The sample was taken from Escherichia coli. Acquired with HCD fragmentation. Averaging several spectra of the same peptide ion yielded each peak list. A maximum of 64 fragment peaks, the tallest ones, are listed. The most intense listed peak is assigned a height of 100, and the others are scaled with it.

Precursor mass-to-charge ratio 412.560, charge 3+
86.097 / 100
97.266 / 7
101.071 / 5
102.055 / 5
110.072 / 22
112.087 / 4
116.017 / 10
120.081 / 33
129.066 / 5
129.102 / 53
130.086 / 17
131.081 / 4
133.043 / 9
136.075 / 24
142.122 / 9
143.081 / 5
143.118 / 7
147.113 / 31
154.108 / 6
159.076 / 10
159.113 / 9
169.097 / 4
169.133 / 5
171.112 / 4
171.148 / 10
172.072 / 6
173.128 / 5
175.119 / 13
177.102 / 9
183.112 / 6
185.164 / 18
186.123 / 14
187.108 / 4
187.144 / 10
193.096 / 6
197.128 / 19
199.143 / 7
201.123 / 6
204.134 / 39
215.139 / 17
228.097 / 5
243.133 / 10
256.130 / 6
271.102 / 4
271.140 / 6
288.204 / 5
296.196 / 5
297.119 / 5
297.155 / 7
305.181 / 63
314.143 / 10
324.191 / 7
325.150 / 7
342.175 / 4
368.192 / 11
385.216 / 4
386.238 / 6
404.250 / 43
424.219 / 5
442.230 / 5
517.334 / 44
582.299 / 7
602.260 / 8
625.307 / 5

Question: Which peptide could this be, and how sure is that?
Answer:
1) LTTGC[Carbamidomethyl]SVIVTGK [99%]

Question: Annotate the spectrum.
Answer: 147.113 (y1), 204.134 (y2), 305.181 (y3), 404.250 (y4), 517.334 (y5), 215.139 (b2), 129.102 (y1-H2O), 130.086 (y1-NH3), 186.123 (y2-H2O), 187.108 (y2-NH3), 386.238 (y4-H2O), 197.128 (b2-H2O), 602.260 (b6-H2O), 187.144 (a2), 131.081 (internal TG-CO), 159.076 (internal TG), 173.128 (internal VT-CO), 183.112 (internal VT-H2O), 201.123 (internal VT), 86.097 (imm(L/I)), 133.043 (imm(C(cam)))

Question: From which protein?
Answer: Asparagine--tRNA ligase (asnS, P0A8M0), residues 68 to 79.

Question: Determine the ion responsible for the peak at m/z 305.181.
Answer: m/z 305.181 = y3; the last 3 residues (TGK), charge 1+.

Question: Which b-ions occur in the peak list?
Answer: b2.